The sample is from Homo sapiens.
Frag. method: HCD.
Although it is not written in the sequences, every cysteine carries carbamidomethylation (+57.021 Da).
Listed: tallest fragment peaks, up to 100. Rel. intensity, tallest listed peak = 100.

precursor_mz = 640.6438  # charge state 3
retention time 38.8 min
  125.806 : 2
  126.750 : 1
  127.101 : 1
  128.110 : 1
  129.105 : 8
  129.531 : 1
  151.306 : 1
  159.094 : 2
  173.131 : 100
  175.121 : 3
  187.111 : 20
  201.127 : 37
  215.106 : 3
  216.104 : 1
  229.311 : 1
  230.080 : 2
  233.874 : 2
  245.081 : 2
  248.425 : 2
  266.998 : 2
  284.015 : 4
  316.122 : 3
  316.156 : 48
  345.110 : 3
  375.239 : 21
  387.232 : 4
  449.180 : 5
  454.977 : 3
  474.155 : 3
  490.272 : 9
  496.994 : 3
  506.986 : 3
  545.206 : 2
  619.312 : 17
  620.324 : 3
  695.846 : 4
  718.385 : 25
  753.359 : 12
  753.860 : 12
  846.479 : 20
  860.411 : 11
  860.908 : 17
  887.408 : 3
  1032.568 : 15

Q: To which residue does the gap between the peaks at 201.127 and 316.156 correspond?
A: gap=115.029; residue=aspartate (D); residue mass=115.027

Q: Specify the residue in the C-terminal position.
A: Arginine (R)

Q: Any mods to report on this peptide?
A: Yes, the following: deamidation on N5.

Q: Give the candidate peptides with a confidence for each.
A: SLDVN(deam)GGDEWKVEDLSR - very strong, 99%

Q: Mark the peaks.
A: Imm-W at 159.094 | a2+ at 173.131 | y1+ at 175.121 | internal DV-CO at 187.111 | b2+ at 201.127 | internal DV at 215.106 | internal N(deam)GG at 230.080 | internal DE at 245.081 | b3+ at 316.156 | internal N(deam)GGD at 345.110 | y3+ at 375.239 | y4+ at 490.272 | y5+ at 619.312 | y12++ at 695.846 | y6+ at 718.385 | y13++ at 753.359 | y13++ iso1 at 753.860 | y7+ at 846.479 | y15++ at 860.411 | y15++ iso1 at 860.908 | y8+ at 1032.568

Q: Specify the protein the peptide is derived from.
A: F-box only protein 44 (FBXO44, Q9H4M3), residues 95 to 111.